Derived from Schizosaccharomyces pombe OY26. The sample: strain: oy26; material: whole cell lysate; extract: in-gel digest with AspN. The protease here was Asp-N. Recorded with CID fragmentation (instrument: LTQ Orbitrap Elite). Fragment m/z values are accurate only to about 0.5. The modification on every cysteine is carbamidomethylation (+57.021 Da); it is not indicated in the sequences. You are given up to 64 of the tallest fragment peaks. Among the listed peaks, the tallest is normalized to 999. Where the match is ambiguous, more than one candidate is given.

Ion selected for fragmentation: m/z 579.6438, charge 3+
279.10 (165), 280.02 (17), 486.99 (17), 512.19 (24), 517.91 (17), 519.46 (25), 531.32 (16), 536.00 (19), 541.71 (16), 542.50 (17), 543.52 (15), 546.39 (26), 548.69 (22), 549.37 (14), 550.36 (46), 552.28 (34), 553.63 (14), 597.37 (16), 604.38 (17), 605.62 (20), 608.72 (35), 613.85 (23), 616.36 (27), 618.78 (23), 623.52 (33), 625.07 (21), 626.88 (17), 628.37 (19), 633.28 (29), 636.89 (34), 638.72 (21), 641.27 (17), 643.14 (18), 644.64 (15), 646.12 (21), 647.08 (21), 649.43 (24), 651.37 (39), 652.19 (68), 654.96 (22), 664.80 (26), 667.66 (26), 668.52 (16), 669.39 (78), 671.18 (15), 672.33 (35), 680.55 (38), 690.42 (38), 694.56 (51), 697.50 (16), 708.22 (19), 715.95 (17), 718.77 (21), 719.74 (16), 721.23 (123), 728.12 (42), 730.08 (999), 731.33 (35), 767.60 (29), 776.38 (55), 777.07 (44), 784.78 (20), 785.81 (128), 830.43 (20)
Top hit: DKDKGLAVTSRSTVPY
ID confidence: highly likely, 90%
PTMs: none
Formula: C75H125N21O26
Theoretical neutral mass: 1735.9105 Da
Precursor error: -0.5 ppm
Explained intensity: 43%
Cleavages seen: 1 of 15
Source protein: PDZ domain-containing protein C23G3.12c (SPAC23G3.12c, Q9P7S1)
Position in protein: 557-572
Organism: Schizosaccharomyces pombe
Residues whose order the peaks leave open: D1-V14, P15-Y16
Annotation: 279.10 is y2, 721.23 is b14-H2O(2+), 730.08 is b14(2+)